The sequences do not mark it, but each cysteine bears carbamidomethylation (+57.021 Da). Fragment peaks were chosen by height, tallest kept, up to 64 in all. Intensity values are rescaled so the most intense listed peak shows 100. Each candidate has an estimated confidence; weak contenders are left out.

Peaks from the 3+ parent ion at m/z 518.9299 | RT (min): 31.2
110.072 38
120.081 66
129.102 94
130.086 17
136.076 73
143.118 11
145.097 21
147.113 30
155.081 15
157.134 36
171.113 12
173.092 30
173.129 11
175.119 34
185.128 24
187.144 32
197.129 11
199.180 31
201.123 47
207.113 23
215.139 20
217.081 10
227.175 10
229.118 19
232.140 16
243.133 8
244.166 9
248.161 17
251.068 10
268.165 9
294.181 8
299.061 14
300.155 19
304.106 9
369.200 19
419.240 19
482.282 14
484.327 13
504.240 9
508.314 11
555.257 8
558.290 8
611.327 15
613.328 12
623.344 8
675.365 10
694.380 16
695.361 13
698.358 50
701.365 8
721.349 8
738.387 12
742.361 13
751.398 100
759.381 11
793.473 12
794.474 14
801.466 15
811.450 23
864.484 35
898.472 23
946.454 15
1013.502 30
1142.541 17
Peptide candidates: {"IADLEDSLSELHGR": "near certain"}
Modified residues: none; Precursor mass error: -0.4 ppm; Intensity explained: 26%; Bond coverage: 13 of 13; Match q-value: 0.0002; Source protein: Uncharacterized protein (pdam_00001019, A0A3M6T656); Position in protein: 2118-2131
Annotation:
175.119 y1
232.140 y2
369.200 y3
482.282 y4
611.327 y5
698.358 y6
811.450 y7
898.472 y8
1013.502 y9
1142.541 y10
721.349 y13++
185.128 b2
300.155 b3
157.134 a2
110.072 immonium H

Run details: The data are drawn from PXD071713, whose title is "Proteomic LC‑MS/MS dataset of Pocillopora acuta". Source organism: Pocillopora acuta. Sample conditions: material: whole larvae (pool of 10); time: planula larva. Protein digestion was performed with trypsin. Spectra from Q Exactive HF, fragmentation method HCD.